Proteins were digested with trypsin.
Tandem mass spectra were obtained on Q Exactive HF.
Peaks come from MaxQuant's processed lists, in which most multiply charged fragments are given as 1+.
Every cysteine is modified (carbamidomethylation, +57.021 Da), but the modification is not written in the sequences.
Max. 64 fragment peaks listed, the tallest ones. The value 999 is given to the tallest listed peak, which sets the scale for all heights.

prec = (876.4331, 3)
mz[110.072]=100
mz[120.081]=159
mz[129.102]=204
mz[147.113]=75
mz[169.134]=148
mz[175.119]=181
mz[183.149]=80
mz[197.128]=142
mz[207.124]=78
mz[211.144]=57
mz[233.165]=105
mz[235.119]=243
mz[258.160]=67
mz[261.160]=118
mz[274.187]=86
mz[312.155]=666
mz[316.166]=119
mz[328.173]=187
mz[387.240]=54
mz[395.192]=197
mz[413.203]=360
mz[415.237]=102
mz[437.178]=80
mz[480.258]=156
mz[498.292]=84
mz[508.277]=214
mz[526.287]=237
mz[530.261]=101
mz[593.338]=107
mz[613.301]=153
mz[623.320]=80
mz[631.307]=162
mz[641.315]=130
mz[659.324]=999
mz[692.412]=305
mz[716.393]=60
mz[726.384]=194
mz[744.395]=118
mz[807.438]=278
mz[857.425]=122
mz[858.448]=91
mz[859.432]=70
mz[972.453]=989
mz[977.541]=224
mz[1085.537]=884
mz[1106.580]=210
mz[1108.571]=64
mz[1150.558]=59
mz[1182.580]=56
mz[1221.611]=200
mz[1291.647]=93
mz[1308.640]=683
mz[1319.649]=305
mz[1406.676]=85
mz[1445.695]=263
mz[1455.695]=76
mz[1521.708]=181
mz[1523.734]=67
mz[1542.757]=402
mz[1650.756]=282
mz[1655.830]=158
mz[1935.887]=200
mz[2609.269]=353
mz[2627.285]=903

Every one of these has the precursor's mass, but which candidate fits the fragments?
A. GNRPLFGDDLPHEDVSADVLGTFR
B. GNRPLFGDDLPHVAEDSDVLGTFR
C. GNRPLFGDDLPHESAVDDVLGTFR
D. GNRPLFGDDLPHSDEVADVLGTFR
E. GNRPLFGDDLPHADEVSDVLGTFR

D
b and y ions matched in the spectrum: 17 for A, 17 for B, 17 for C, 23 for D and 17 for E.

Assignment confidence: near certain, 99%
Peak assignments:
- 110.072: immonium H
- 120.081: immonium F
- 175.119: y1
- 183.149: int. PL-CO
- 207.124: int. PH-CO
- 211.144: int. PL
- 233.165: int. LF-CO
- 235.119: int. PH
- 261.160: int. LF
- 328.173: b3
- 415.237: int. PLFG
- 437.178: int. PHSD
- 480.258: y4
- 530.261: int. PLFGD
- 593.338: y5
- 692.412: y6
- 807.438: y7
- 857.425: b8
- 972.453: b9
- 977.541: y9
- 1085.537: b10
- 1106.580: y10
- 1150.558: y21++
- 1182.580: b11
- 1221.611: y11
- 1291.647: a12
- 1308.640: y12
- 1319.649: b12
- 1406.676: b13
- 1445.695: y13
- 1521.708: b14
- 1542.757: y14
- 1650.756: b15
- 1655.830: y15
- 1935.887: b18
- 2627.285: p